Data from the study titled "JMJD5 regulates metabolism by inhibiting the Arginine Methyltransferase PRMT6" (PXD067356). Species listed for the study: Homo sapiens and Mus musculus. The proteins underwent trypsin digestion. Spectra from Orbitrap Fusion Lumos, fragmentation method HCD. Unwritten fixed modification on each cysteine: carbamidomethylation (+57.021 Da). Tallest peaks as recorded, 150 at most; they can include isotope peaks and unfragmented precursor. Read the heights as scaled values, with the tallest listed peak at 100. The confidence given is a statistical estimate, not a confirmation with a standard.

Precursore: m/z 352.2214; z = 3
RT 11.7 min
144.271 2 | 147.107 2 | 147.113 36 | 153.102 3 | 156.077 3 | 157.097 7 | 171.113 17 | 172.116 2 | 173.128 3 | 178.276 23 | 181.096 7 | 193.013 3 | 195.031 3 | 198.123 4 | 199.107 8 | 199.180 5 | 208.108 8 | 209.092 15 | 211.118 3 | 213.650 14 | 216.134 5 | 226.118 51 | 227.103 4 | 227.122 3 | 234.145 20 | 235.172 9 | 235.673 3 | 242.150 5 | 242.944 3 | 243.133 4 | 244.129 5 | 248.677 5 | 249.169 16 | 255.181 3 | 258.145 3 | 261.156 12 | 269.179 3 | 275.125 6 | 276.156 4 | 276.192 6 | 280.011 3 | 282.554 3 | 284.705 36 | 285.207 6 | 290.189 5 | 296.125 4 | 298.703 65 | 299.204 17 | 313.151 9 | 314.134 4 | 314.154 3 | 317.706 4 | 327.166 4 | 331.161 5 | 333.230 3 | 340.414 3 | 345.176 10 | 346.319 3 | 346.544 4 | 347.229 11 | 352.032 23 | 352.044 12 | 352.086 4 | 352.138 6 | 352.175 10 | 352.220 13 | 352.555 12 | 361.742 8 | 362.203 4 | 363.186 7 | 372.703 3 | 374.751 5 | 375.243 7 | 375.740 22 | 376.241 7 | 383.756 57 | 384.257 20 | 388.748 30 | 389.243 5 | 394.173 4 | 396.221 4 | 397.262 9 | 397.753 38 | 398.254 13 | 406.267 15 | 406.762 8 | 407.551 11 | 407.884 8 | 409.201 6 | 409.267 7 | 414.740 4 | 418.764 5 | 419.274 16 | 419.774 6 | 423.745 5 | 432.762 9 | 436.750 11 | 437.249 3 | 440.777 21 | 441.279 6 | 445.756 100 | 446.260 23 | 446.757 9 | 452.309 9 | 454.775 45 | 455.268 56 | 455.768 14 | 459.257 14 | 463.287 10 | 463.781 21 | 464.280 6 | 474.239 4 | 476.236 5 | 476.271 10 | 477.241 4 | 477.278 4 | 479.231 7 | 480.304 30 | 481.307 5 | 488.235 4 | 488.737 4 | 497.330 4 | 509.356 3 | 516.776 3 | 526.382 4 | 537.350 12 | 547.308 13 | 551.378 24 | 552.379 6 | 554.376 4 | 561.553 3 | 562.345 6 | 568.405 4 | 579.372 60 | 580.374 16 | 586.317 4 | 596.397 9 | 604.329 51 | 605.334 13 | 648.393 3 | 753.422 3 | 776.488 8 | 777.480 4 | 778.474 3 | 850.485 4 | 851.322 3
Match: RLRAVPTNK
Match probability: 0.99
Monoisotopic mass: 1053.6407 Da
Intensity explained: 32%
Bonds covered: 6 of 8
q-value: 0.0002
Protein match: ADP-ribosylation factor GTPase-activating protein 2 (ARFGAP2, Q8N6H7)
Organism: Homo sapiens
Assignments: y1+ at 147.113, b3++ at 213.650, y2-NH3+ at 244.129, b4++ at 249.169, y2+ at 261.156, b5-NH3++ at 290.189, b5++ at 298.703, b5++ isotope at 299.204, int PTN at 313.151, int PTN isotope at 314.154, y3-NH3+ at 345.176, parent-NH3+++ at 346.544, b6++ at 347.229, parent+++ at 352.220, parent+++ isotope at 352.555, y3+ at 362.203, b7-H2O++ at 388.748, b7-NH3++ at 389.243, b7++ at 397.753, b7++ isotope at 398.254, b3-NH3+ at 409.267, b8++ at 454.775, y4+ at 459.257, b4-NH3+ at 480.304, b4-NH3+ isotope at 481.307, b4+ at 497.330, a5+ at 568.405, b5-NH3+ at 579.372, b5-NH3+ isotope at 580.374, b5+ at 596.397, b7-H2O+ at 776.488, b7-NH3+ at 777.480